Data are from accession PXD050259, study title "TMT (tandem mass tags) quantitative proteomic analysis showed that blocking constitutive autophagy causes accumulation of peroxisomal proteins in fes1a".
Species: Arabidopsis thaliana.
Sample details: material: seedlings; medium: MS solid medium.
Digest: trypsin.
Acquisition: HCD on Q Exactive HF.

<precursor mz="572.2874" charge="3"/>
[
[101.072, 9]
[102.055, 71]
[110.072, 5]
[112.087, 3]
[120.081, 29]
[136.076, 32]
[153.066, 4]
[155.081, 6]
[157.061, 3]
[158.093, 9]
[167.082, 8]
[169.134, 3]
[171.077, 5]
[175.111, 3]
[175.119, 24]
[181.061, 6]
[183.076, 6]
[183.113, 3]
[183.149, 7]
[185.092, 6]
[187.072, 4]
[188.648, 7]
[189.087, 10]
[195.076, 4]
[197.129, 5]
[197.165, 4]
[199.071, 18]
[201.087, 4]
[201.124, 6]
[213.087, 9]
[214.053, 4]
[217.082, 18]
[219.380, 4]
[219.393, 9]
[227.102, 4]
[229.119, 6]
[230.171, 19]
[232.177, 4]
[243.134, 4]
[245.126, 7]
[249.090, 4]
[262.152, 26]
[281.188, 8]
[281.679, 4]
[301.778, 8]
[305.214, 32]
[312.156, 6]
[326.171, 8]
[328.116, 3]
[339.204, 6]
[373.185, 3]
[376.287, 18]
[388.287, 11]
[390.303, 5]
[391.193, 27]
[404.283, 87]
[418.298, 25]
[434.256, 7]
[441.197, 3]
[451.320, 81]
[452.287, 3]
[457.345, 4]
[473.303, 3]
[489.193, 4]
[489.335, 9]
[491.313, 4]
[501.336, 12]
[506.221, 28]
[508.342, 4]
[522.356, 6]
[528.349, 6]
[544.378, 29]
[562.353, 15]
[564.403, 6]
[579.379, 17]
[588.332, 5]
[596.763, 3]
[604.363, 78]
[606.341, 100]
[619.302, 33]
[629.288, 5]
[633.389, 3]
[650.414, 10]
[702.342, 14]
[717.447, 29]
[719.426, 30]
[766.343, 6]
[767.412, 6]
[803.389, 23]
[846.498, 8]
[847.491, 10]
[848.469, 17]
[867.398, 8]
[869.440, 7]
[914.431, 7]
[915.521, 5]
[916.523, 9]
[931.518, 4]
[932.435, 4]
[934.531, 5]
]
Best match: (+304.21)-VSDLETM(+15.99)LDESR
Confidence in the match: very strong
Mods: a TMTpro tag on the N-terminus and oxidation on M7 | Formula: C64[13C]7H120N16[15N]2O28S | Monoisotopic mass: 1713.8416 Da | Precursor mass error: -0.7 ppm | Matched intensity: 43% | Bonds covered: 11 of 11 | Neutral mass: 1713.840 Da
Fragment assignments: 102.06 (imm E), 112.09 (imm R-NH3), 158.09 (y1-NH3), 175.12 (y1), 245.13 (y2-NH3), 262.15 (y2), 305.21 (cleaved tag), 373.19 (y3-H2O), 376.29 (a1), 391.19 (y3), 404.28 (b1), 473.30 (b2-H2O), 489.19 (y4-NH3), 491.31 (b2), 506.22 (y4), 588.33 (b3-H2O), 606.34 (b3), 619.30 (y5), 702.34 (y6-CH4SO), 719.43 (b4), 766.34 (y6), 803.39 (y7-CH4SO), 848.47 (b5), 932.44 (y8-CH4SO)